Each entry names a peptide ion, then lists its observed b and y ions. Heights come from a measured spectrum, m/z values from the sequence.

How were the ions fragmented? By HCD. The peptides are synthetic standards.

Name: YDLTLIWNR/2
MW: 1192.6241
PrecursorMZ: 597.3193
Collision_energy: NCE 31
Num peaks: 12
175.119 12 y1
279.098 66 b2
289.162 12 y2
392.182 15 b3
475.241 69 y3
493.229 12 b4
588.325 94 y4
606.313 4 b5
701.409 90 y5
802.457 100 y6
915.541 59 y7
1030.568 30 y8

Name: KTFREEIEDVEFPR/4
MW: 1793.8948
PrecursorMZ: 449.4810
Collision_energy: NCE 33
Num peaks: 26
136.589 10 y2++
175.119 47 y1
210.124 6 y3++
230.150 3 b2
272.172 83 y2
324.179 1 y5++
331.685 1 b5++
377.218 1 b3
396.206 12 b6++
419.240 90 y3
452.748 21 b7++
517.269 19 b8++
533.319 2 b4
548.283 65 y4
567.277 3 y9++
574.783 100 b9++
624.317 10 b10++
647.351 4 y5
662.362 1 b5
688.838 2 b11++
762.372 1 b12++
762.378 1 y6
791.405 7 b6
904.489 3 b7
1033.531 2 b8
1148.558 9 b9

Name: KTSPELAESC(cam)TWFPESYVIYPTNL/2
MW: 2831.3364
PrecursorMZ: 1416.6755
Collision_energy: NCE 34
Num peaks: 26
132.102 1 y1
159.095 2 immonium W
230.150 1 b2
246.145 23 y2
317.182 2 b3
347.193 11 y3
444.245 100 y4
543.277 2 b5
607.309 43 y5
656.361 3 b6
695.819 1 b12++
720.393 2 y6
727.398 4 b7
769.353 2 b13++
817.880 1 b14++
856.441 4 b8
925.917 1 b16++
943.473 1 b9
1007.449 1 b17++
1056.983 1 b18++
1103.504 1 b10
1113.525 1 b19++
1204.551 2 b11
1295.652 1 y11
1390.631 2 b12
1537.699 1 b13

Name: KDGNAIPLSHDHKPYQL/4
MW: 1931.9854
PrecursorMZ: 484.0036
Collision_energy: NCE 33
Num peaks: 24
132.102 11 y1
243.619 2 b5++
244.129 6 b2
260.160 8 y2
301.151 1 b3
413.216 1 y10+++
415.194 11 b4
423.224 2 y3
445.567 4 y11+++
486.231 100 b5
504.264 2 b14+++
519.262 5 y8++
520.277 15 y4
562.778 14 y9++
599.315 5 b6
602.304 14 y16+++
619.320 6 y10++
648.372 4 y5
667.846 71 y11++
785.430 6 y6
900.457 3 y7
901.453 1 b16++
1037.516 2 y8
1124.548 2 y9

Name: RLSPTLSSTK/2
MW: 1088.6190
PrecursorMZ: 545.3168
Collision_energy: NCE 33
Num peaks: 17
147.113 100 y1
248.160 71 y2
270.192 6 b2
335.193 42 y3
357.224 17 b3
378.224 5 b7++
422.225 40 y4
535.309 17 y5
555.325 69 b5
636.356 4 y6
668.409 66 b6
733.409 14 y7
755.441 62 b7
820.441 10 y8
842.473 71 b8
933.525 8 y9
943.521 44 b9

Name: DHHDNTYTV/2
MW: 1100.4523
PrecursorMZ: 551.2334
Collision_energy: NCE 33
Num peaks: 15
110.071 9 immonium H
118.086 23 y1
219.134 100 y2
253.093 37 b2
310.115 15 b5++
360.638 32 b6++
382.197 2 y3
390.152 26 b3
442.170 11 b7++
492.694 10 b8++
505.179 17 b4
619.222 27 b5
720.270 66 b6
883.333 22 b7
984.381 4 b8